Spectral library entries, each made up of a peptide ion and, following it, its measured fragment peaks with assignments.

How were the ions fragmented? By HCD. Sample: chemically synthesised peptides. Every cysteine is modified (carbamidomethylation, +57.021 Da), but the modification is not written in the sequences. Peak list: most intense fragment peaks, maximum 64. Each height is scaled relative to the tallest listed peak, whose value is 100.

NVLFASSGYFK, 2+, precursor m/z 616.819
120.08	1	Imm-F
141.10	1	?
147.11	2	y1
169.10	2	?
177.10	2	?
186.12	62	a2
205.10	1	?
213.16	1	internal VL
214.12	71	b2
233.17	2	internal LF-CO
256.13	2	?
261.16	2	internal LF
282.18	1	?
294.18	4	y2
299.21	5	a3
327.20	46	b3
428.24	1	?
432.22	2	?
446.28	1	a4
448.25	2	?
453.72	1	y8(2+)
457.24	3	y3
460.22	3	?
474.27	11	b4
505.28	7	?
510.26	11	y9(2+)
514.28	59	?
517.32	1	?
528.28	2	b5-NH3
545.31	5	b5
559.80	2	y10(2+)
563.83	1	?
564.79	3	?
590.28	1	?
599.29	1	?
601.30	6	y5
607.32	5	?
607.82	8	?
608.31	7	parent-NH3(2+)
632.34	1	b6
688.33	16	y6
714.88	1	?
715.42	2	?
759.37	38	y7
772.44	8	?
906.44	79	y8
930.50	1	?
939.45	2	b9
1001.51	1	y9-H2O
1006.42	2	?
1019.52	100	y9
1027.56	2	?
1128.58	5	?
Conf.: 99%